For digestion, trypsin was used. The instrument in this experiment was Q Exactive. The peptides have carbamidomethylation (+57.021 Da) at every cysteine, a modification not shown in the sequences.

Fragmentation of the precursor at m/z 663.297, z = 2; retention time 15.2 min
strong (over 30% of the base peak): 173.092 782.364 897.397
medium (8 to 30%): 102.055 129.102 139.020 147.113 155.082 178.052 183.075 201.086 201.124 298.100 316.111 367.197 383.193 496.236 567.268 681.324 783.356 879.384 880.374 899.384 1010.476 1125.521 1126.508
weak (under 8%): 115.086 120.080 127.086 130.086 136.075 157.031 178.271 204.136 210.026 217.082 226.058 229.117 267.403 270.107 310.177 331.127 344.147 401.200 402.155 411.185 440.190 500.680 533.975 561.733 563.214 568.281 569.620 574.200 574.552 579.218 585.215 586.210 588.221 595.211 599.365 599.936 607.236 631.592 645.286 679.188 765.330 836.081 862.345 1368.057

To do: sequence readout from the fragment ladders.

The precursor is at m/z 663.297, its charge is 2+, and its neutral mass is 1324.579 Da.

Start at 19.018 (water plus a proton) and follow the y series from the C-terminus:
y1 147.113: +128.095 = K
y2 310.177: +163.064 = Y
y3 367.197: +57.020 = G
y4 496.236: +129.039 = E
y5 567.268: +71.032 = A
y6 681.324: +114.056 = N
y7 782.364: +101.040 = T
y8 897.397: +115.033 = D
y9 1010.476: +113.079 = L/I
y10 1125.521: +115.045 = D
From the final y ion to the whole peptide (MH+): 200.07 = tentatively A + E, order unknown

From a start of one proton (1.007), the b ions read from the N-terminal end:
b2 201.086: +200.079 = tentatively A + E, order unknown
b3 316.111: +115.025 = D

Partial sequence: {200.079}DLDTNAEGYK. Leu and Ile weigh the same, so both are written L.

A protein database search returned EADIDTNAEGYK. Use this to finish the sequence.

EA accounts for the 200.079 gap (calc. 200.080).
The whole peptide comes to 1324.578 Da, against 1324.579 measured.

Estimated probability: 99%
Assigned peaks:
a1	102.055
y1-H2O	129.102
y1-NH3	130.086
immonium Y	136.075
y1	147.113
a2	173.092
b2-H2O	183.075
b2	201.086
int(DI-CO)	201.124
int(DT)	217.082
int(DI)	229.117
b3-H2O	298.100
y2	310.177
b3	316.111
int(DTN)	331.127
int(DID)	344.147
y3	367.197
b4-H2O	411.185
y8-H2O^2	440.190
y4	496.236
y5	567.268
y6	681.324
y7-NH3	765.330
y7	782.364
y8-H2O	879.384
y8-NH3	880.374
y8	897.397
y9	1010.476
y10	1125.521